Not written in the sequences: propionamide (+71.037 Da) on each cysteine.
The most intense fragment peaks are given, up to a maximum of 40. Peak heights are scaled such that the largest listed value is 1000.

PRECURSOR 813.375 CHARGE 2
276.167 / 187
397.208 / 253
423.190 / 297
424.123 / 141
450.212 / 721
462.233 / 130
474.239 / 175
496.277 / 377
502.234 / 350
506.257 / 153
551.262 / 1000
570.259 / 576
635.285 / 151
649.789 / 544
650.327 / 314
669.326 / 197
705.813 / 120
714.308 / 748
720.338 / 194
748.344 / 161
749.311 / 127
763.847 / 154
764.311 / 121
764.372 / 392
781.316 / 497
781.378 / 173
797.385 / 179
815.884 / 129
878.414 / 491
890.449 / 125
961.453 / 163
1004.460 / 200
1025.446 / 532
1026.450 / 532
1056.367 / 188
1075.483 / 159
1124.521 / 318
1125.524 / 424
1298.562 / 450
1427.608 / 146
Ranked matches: {"VVECVM[Oxidation]NNVTCTR": 0.99}
Molecular formula: C64H112N20O23S3
Calculated mass: 1624.7371 Da
Intensity explained: 68%
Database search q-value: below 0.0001
Neutral mass: 1624.735 Da
Cleavage: one end was not made by the enzyme
Annotation:
276.167 / 187 <y2>
397.208 / 253 <?>
423.190 / 297 <?>
424.123 / 141 <?>
450.212 / 721 <y3>
462.233 / 130 <?>
474.239 / 175 <a4>
496.277 / 377 <?>
502.234 / 350 <b4>
506.257 / 153 <?>
551.262 / 1000 <y4>
570.259 / 576 <?>
635.285 / 151 <?>
649.789 / 544 <y10^2>
650.327 / 314 <y5>
669.326 / 197 <?>
705.813 / 120 <?>
714.308 / 748 <y11^2>
720.338 / 194 <a6>
748.344 / 161 <b6>
749.311 / 127 <?>
763.847 / 154 <y12^2>
764.311 / 121 <?>
764.372 / 392 <y6>
781.316 / 497 <?>
781.378 / 173 <p-CH4SO^2>
797.385 / 179 <?>
815.884 / 129 <?>
878.414 / 491 <y7>
890.449 / 125 <?>
961.453 / 163 <y8-CH4SO>
1004.460 / 200 <?>
1025.446 / 532 <y8>
1026.450 / 532 <y8+i>
1056.367 / 188 <?>
1075.483 / 159 <b9>
1124.521 / 318 <y9>
1125.524 / 424 <y9+i>
1298.562 / 450 <y10>
1427.608 / 146 <y11>

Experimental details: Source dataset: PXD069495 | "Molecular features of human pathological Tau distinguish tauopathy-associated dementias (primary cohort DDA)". The sample originates from Homo sapiens. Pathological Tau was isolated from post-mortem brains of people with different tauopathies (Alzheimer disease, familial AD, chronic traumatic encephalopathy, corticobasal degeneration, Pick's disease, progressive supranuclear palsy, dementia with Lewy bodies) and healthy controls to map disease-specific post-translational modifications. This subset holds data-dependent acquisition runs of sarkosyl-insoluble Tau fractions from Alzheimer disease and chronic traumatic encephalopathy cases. Sample details: material: cerebral cortex; clinical group: chronic traumatic encephalopathy; extract: sarkosyl-insoluble fraction. Proteins were proteolysed with trypsin. What were the spectra measured on? timsTOF Pro.